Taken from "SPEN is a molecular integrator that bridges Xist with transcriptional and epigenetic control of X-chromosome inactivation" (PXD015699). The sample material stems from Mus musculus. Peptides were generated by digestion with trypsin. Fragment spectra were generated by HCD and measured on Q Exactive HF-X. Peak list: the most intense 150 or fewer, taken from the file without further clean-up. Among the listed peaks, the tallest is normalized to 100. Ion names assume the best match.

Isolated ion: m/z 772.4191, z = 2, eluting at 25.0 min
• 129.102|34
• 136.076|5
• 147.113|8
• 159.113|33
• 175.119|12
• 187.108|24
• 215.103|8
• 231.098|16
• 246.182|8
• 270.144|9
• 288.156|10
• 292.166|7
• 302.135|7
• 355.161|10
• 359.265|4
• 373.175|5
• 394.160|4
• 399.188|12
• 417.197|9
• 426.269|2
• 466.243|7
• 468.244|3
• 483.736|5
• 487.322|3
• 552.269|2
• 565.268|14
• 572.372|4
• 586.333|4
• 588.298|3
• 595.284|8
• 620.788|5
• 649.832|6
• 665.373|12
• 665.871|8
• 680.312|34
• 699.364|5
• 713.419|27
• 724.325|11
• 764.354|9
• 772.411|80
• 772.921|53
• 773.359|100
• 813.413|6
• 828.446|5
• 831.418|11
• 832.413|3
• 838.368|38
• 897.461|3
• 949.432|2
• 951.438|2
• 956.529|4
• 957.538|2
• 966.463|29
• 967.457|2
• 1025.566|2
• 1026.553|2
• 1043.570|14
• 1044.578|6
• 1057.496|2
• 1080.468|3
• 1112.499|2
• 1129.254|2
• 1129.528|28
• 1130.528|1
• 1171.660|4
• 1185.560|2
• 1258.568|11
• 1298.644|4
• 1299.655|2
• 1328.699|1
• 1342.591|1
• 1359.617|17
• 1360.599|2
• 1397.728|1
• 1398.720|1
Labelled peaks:
129.102: y1-18
147.113: y1
187.108: a2
215.103: b2
246.182: y2
302.135: b3
355.161: b4-18
359.265: y3
373.175: b4
468.244: int. PEQL
487.322: y4
586.333: y10(2+)
588.298: b6
649.832: b12(2+)
665.373: y12(2+)
665.871: y12(2+) 13C
699.364: b13(2+)
713.419: y6
813.413: b8-18
828.446: y7
831.418: b8
956.529: y8
957.538: y8 13C
1025.566: y9-18
1026.553: y9-17
1043.570: y9
1044.578: y9 13C
1171.660: y10
1185.560: b11
1298.644: b12
1299.655: b12 13C
1397.728: b13
1398.720: b13 13C
Matches: {"VDSAKSKDPEQLVK": "near certain, 99%"}
Mods: none
Intensity explained: 29%
Bond coverage: 11 of 13
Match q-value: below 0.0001
Apparently also in the isolation window: SVTEYKNEEYQR (2+, m/z 773.36): y1 175.119, b3 288.156, b4 417.197, y3 466.243, y4 595.284, y5 724.325, y6 838.368, b8 951.438, y7 966.463, y8 1129.528, y9 1258.568, y10 1359.617